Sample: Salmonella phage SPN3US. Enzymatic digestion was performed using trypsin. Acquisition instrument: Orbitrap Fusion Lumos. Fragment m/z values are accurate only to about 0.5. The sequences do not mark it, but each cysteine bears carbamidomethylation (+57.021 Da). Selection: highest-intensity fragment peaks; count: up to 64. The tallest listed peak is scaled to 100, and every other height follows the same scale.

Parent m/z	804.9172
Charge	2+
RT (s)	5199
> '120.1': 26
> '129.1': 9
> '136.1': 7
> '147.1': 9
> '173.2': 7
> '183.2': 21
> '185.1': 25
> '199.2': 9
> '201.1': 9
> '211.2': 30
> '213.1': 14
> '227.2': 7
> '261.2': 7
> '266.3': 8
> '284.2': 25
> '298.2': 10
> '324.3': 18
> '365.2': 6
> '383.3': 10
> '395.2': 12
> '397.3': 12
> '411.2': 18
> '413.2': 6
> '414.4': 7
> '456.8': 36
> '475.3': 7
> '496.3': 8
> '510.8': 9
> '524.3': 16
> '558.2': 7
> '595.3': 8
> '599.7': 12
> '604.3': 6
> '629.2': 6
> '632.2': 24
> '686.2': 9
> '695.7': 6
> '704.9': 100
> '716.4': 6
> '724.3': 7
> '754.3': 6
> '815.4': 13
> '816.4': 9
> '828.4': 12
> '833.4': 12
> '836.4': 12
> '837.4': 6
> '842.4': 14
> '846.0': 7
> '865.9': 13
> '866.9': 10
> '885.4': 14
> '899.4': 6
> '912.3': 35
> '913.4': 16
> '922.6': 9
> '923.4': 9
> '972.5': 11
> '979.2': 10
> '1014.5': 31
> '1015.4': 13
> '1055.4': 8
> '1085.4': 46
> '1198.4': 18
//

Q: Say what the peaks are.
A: 147.1 -> y1 +K, 284.2 -> y2 +H, 397.3 -> y3 +I, 754.3 -> y6 +EEV, 885.4 -> y7 +M, 1014.5 -> y8 +E, 1085.4 -> y9 +A, 1198.4 -> y10 +I, 599.7 -> y10^2, 704.9 -> y12^2 +PL, 201.1 -> b2 +AE, 298.2 -> b3 +P, 411.2 -> b4 +L, 524.3 -> b5 +I, 595.3 -> b6 +A, 724.3 -> b7 +E, 129.1 -> y1-H2O, 173.2 -> a2, 383.3 -> a4, 1015.4 -> y8+i

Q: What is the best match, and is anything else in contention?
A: AEPLIAEMEEVIHK, 99%